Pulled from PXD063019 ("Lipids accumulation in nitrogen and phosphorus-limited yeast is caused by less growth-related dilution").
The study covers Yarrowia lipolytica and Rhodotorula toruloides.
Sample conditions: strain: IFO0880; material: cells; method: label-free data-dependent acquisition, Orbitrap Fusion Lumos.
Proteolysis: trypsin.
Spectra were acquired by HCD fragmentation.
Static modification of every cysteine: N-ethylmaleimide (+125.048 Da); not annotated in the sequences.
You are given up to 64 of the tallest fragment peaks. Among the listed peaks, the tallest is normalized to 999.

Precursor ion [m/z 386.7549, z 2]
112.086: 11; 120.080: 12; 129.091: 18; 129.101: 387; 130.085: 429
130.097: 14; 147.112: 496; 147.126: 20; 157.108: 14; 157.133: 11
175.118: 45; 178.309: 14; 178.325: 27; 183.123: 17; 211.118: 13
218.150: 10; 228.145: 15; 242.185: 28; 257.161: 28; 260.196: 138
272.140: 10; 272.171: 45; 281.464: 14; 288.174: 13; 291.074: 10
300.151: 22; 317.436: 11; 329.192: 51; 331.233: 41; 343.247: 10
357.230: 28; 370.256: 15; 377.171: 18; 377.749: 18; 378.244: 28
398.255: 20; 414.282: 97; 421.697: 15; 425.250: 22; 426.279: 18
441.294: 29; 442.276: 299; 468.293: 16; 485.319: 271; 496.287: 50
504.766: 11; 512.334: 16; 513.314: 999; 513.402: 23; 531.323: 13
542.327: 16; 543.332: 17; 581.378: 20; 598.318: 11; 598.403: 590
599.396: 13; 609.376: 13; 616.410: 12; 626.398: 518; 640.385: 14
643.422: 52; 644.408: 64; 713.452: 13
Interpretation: RATIALK
Match confidence: 0.99
Mass error: -1.8 ppm; Explained intensity: 85%; Cleavages seen: 5 of 6; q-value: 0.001; Order not fixed by the main ion series: R1-A2
Matched peaks: b5 = 513.314 | a6 = 598.403 | b6 = 626.398 | y1 = 147.112 | y1-17 = 130.085 | y1-18 = 129.101 | b4 = 442.276 | a5 = 485.319 | y2 = 260.196 | a4 = 414.282 | b3 = 329.192 | b5-17 = 496.287 | y3 = 331.233 | y2-18 = 242.185 | b5^2+ = 257.161 | precursor-17^2+ = 378.244 | b4-17 = 425.250 | precursor-18^2+ = 377.749 | b2 = 228.145 | b6-17 = 609.376 | b2-17 = 211.118 | imm. R-17 = 112.086